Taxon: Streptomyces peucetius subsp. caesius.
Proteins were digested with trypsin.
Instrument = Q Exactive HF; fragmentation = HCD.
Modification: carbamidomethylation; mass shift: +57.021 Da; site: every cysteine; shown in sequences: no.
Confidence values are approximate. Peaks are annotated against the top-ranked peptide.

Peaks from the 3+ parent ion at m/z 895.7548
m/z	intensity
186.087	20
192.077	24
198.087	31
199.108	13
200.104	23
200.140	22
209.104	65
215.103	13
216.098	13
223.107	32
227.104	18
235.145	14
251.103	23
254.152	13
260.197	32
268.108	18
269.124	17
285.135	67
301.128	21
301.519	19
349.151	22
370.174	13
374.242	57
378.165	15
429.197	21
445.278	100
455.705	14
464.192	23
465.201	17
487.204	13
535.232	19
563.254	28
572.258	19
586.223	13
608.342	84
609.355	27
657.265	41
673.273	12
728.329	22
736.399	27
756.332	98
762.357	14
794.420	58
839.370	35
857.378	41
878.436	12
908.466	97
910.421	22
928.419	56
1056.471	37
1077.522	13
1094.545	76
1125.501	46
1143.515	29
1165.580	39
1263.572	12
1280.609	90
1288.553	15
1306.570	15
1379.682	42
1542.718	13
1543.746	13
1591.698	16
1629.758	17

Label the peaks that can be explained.
| m/z | ion |
|---|---|
| 186.087 | int(AN) |
| 198.087 | int(QS-H2O) |
| 200.104 | int(AQ) |
| 215.103 | int(VD) |
| 216.098 | int(QS) |
| 223.107 | int(SY-CO) |
| 251.103 | int(SY) |
| 260.197 | y2 |
| 285.135 | b2 |
| 301.128 | int(WN) |
| 349.151 | int(YAN) |
| 374.242 | y3 |
| 378.165 | int(YVD) |
| 429.197 | b8^2+ |
| 445.278 | y4 |
| 455.705 | b9-H2O^2+ |
| 464.192 | int(NWY) |
| 465.201 | int(SYVD) |
| 535.232 | int(NWYA) |
| 563.254 | b11-H2O^2+ |
| 572.258 | b11^2+ |
| 586.223 | b5 |
| 608.342 | y5 |
| 657.265 | b6 |
| 756.332 | b7 |
| 794.420 | y6 |
| 839.370 | b8-H2O |
| 857.378 | b8 |
| 908.466 | y7 |
| 928.419 | b9 |
| 1056.471 | b10 |
| 1077.522 | y8-NH3 |
| 1094.545 | y8 |
| 1125.501 | b11-H2O |
| 1143.515 | b11 |
| 1165.580 | y9 |
| 1263.572 | y10-NH3 |
| 1280.609 | y10 |
| 1288.553 | b12-H2O |
| 1306.570 | b12 |
| 1379.682 | y11 |
| 1591.698 | b15 |
| 1629.758 | y13 |

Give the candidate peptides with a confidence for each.
FHN(+0.98)GEAVTAQSYVDAWNWYANIK (prob. 0.95)